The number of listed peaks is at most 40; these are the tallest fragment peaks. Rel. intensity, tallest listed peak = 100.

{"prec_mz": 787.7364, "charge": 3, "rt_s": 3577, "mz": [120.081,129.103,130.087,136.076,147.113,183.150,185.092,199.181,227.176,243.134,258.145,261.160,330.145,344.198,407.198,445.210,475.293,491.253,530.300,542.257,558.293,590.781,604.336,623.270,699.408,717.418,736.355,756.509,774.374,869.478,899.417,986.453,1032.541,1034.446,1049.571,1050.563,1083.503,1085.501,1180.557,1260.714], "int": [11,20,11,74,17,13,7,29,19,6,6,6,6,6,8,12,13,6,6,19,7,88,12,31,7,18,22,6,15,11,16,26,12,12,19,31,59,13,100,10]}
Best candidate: ILTFLESTYIPPSYISEMEK
Match confidence: 0.98
Intensity explained: 79%; Protein: Nuclear pore membrane glycoprotein 210 (NUP210, Q8TEM1); Position in protein: 179-198; Taxon: Homo sapiens; Stretches of unproven order: T3-F4, L5-E6, S7-I10, S16-E17, M18-E19
Peak annotations: 120.08 -> imm(F) | 129.10 -> y1-H2O+ | 130.09 -> y1-NH3+ | 136.08 -> imm(Y) | 147.11 -> y1+ | 185.09 -> int. PS | 199.18 -> a2+ | 227.18 -> b2+ | 243.13 -> int. LE | 258.15 -> y2-H2O+ | 261.16 -> int. FL | 407.20 -> y3+ | 445.21 -> int. PPSY | 475.29 -> b4+ | 491.25 -> int. TFLE | 542.26 -> y9++ | 558.29 -> int. PPSYI | 590.78 -> y10++ | 623.27 -> y5+ | 699.41 -> b6-H2O+ | 717.42 -> b6+ | 736.36 -> y6+ | 899.42 -> y7+ | 986.45 -> y8+ | 1083.50 -> y9+ | 1180.56 -> y10+

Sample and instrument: Digestion of the proteins employed trypsin. Peptides were fragmented with HCD.